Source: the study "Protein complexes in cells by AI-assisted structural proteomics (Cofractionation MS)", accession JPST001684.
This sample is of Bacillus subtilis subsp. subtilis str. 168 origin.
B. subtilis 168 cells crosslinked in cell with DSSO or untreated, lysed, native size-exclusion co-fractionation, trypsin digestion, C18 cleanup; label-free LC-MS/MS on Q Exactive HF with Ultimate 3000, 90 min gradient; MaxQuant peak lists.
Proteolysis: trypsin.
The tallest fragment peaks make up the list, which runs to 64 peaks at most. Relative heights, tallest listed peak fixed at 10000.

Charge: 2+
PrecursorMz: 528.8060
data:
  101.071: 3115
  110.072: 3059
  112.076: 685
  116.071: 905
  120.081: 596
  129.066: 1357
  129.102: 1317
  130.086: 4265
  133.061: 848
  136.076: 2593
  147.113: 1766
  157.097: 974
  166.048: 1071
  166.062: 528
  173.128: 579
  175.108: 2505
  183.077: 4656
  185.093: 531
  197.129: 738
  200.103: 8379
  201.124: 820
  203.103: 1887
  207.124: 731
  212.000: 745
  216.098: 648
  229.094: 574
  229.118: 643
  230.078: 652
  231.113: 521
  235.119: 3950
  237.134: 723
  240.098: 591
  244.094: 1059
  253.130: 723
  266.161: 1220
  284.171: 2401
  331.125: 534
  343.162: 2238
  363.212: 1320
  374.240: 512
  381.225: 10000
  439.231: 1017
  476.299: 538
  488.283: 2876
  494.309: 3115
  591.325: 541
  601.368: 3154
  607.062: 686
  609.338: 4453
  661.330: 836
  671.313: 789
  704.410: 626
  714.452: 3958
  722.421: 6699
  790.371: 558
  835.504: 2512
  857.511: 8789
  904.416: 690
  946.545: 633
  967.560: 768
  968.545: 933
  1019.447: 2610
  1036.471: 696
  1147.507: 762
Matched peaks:
* 147.113 = y1
* 374.240 = y3
* 488.283 = y4
* 601.368 = y5
* 714.452 = y6
* 857.511 = y7
* 200.103 = b2
* 343.162 = b3
* 129.102 = y1-H2O
* 130.086 = y1-NH3
* 967.560 = y8-H2O
* 968.545 = y8-NH3
* 183.077 = b2-NH3
* 101.071 = Q immonium
Peptide candidates: {"AQE(me)LINNLK": "fairly confident, 90%"}
Elemental formula: C46H81N13O15 | Calculated monoisotopic mass: 1055.5975 Da | Share of listed intensity explained: 39% | Bond coverage: 6 of 8 | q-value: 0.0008 | Source protein: Ferredoxin--NADP reductase 2 (yumC, O05268) | Protein positions: 66-74 | Species: Bacillus subtilis | Neutral mass: 1055.597 Da | Stretches of unproven order: A1-Q2, N7-L8